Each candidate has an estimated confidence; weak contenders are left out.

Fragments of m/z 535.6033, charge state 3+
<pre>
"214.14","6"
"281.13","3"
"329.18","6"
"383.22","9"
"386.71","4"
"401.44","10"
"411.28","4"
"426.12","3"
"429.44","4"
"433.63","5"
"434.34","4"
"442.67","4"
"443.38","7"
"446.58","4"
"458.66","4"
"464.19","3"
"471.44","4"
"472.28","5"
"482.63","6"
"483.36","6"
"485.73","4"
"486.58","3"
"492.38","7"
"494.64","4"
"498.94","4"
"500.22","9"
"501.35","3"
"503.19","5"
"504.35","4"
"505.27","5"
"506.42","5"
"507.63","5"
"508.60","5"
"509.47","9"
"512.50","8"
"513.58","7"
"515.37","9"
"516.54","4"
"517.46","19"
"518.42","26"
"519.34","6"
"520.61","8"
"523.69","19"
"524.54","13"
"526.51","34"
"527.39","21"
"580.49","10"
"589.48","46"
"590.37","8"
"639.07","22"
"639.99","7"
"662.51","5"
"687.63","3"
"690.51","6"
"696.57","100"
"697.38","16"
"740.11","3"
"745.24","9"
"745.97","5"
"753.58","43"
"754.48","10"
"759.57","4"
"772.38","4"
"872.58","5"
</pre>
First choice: VNDVC[+57.0215]TN[+0.9840]GQDLIKK, probability 90% or VNDVC[+57.0215]TNGQ[+0.9840]DLIKK, probability 5%
Mods: carbamidomethylation on C5 and deamidation on N7 | Chemical formula: C66H113N19O25S | Bond coverage: 6 of 13 | Organism: Homo sapiens | Observed mass: 1603.788 Da | Order not fixed by the main ion series: T6-N7, G8-K14
Matched peaks, taking the likeliest candidate:
b2	214.14
b3	329.18
y7++	401.44
y9++	509.47
y10-H2O++	580.49
y10++	589.48
y11++	639.07
y12++	696.57
y13++	753.58

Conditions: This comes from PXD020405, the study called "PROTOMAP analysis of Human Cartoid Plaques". The sample originates from Homo sapiens. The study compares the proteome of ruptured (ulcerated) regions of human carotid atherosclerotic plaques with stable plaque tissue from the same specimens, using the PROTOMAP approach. Conditions of this sample: material: carotid atherosclerotic plaque tissue; clinical group: carotid atherosclerosis; method: SDS-PAGE in-gel tryptic digest, label-free LC-MS/MS; fraction: gel band 1. Proteolysis was carried out with trypsin. Fragmented by CID. MS2 resolution: low (0.5 m/z tolerance).